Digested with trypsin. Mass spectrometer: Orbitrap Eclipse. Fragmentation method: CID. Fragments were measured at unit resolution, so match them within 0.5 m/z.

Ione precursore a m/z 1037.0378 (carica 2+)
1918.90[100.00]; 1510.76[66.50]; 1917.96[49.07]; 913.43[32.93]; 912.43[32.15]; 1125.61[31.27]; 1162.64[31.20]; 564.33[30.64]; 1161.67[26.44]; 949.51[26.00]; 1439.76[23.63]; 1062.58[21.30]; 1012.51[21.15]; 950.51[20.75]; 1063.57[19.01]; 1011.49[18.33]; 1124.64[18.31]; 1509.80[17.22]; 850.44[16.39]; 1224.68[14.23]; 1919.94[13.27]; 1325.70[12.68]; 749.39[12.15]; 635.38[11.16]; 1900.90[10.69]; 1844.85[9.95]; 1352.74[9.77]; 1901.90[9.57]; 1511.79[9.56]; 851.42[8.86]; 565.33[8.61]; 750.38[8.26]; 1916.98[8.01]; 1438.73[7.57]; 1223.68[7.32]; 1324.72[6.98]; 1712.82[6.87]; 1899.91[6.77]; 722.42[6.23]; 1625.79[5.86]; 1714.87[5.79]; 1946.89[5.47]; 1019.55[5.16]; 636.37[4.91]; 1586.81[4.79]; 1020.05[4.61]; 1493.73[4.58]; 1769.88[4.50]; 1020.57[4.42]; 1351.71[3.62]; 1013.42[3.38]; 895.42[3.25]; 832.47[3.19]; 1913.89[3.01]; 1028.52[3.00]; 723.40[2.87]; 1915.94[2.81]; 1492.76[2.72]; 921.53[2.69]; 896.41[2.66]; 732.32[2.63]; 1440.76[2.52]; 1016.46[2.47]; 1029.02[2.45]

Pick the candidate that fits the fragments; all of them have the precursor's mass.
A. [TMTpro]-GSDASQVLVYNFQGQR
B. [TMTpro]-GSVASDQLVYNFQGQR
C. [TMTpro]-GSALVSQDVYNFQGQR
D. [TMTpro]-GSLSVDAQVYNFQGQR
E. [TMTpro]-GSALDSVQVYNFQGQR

A, i.e. [TMTpro]-GSDASQVLVYNFQGQR.

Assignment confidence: near certain
Explained peaks:
564.33: b3
565.33: b3 isotope
635.38: y5 or b4
722.42: b5
723.40: b5 isotope
732.32: y6-NH3
749.39: y6
832.47: b6-H2O
850.44: b6
851.42: b6 isotope
895.42: y7-NH3
912.43: y7
921.53: a7
949.51: b7
1011.49: y8
1062.58: b8
1124.64: y9
1161.67: b9
1223.68: y10
1324.72: b10
1351.71: y11
1492.76: y13-NH3
1509.80: y13